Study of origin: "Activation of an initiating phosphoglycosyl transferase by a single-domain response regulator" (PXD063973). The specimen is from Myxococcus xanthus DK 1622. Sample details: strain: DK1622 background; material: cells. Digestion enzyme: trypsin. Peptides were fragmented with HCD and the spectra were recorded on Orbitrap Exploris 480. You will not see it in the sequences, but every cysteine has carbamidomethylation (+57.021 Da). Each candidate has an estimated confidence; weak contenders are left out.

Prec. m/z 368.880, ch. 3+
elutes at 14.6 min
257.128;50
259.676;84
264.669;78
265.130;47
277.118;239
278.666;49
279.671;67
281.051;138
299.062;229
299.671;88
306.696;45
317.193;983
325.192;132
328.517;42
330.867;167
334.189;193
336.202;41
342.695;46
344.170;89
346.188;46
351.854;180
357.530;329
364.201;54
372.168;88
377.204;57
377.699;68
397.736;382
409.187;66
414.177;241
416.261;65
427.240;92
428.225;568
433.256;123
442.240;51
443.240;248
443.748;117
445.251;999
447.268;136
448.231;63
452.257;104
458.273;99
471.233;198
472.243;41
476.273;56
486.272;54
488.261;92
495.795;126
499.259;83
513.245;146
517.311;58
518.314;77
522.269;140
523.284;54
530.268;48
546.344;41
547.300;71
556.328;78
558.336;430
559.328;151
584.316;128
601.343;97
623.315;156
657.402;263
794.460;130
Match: NPVHVLQAAR
Estimated probability: 0.99
Modified residues: none
Molecular formula: C48H81N17O13
Theoretical neutral mass: 1103.6200 Da
Intensity explained: 51%
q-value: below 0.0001
Protein match: Probable transaldolase (tal, Q1CZW4)
Protein positions: 168-177
Organism: Myxococcus xanthus
Neutral mass: 1103.618 Da
Stretches of unproven order: A8-R10
Fragment assignments: y3 at 317.19, y4 at 445.25, y5 at 558.34, y5++ at 279.67, y6 at 657.40, y7 at 794.46, y7++ at 397.74, y8++ at 447.27, y9++ at 495.80, y9+++ at 330.87, b4 at 448.23, b5 at 547.30, y4-H2O at 427.24, y4-NH3 at 428.23, b5-NH3 at 530.27, internal PVH at 334.19, internal VHV at 336.20, internal PVHV at 433.26, internal PVHVL at 546.34